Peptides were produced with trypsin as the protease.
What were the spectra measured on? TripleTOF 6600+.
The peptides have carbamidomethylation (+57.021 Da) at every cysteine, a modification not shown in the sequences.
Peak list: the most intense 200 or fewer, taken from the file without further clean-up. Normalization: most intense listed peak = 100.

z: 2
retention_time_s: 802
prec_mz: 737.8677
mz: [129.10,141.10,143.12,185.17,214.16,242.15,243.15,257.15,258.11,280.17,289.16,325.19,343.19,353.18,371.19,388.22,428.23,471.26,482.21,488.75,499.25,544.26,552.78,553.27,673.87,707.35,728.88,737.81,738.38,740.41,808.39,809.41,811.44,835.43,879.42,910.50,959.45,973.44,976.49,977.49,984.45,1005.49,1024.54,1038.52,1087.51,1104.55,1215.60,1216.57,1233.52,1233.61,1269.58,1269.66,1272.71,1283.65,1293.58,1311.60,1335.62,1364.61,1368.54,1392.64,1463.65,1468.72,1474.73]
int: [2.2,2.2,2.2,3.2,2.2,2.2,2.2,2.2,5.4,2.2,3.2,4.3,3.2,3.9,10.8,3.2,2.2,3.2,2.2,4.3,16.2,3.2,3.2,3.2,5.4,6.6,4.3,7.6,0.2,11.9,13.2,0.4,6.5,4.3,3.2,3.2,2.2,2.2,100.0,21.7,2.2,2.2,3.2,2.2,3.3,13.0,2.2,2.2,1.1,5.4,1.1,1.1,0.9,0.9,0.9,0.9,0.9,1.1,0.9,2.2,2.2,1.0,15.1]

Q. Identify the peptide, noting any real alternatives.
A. AGIEQPATSTVMNR
Probability correct: 0.99

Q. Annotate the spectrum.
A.
ion	m/z
y2	289.16
y6	707.35
y7	808.39
y8	879.42
y9	976.49
y9++	488.75
y10	1104.55
y10++	552.78
y11	1233.61
b3	242.15
b4	371.19
b5	499.25
y9-NH3	959.45
y10-NH3	1087.51
y10-NH3++	544.26
y11-H2O	1215.60
y11-NH3	1216.57
b4-H2O	353.18
b11-NH3	1038.52
a3	214.16
a5	471.26
parent-H2O++	728.88
parent	1474.73
int. EQ	258.11
y9 isotope	977.49

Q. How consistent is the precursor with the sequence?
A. We calculate m/z 737.8696, so the error is -2.5 ppm.